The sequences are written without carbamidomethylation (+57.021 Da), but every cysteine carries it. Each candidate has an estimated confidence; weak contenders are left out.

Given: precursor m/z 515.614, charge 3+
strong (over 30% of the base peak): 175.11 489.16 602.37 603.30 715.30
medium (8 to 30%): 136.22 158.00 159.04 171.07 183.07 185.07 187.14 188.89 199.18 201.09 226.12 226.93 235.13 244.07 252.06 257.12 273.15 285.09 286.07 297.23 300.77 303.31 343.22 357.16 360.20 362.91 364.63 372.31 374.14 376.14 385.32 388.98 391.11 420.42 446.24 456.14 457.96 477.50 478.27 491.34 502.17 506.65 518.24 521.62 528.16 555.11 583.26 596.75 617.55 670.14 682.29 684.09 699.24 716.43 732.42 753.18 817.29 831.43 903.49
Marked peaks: 175.11 (y1) | 360.20 (y3) | 489.16 (y4) | 602.37 (y5) | 715.30 (y6) | 188.89 (b2) | 252.06 (b4++) | 357.16 (b3-H2O or b6-H2O++) | 159.04 (Imm-W) | 603.30 (y5 isotope) | 716.43 (y6 isotope)
Proposed sequence: MGWKDIVLLEQGR, secure
PTMs: none
Elemental formula: C69H113N19O19S
Calculated mass: 1543.8181 Da
Bond coverage: 7 of 12
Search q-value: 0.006
From protein: Pyruvate dehydrogenase phosphatase regulatory subunit, mitochondrial (PDPR, Q8NCN5)
Protein positions: 64-76
Neutral mass: 1543.820 Da
Residues whose order the peaks leave open: M1-G2, W3-K4, D5-V7, Q11-G12

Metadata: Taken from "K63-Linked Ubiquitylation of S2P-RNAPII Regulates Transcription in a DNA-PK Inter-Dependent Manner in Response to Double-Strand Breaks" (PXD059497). The sample derives from Homo sapiens. Digestion protease: trypsin. Mass spectrometer Orbitrap Fusion Lumos, fragmentation HCD. Fragment tolerance: 0.5 m/z.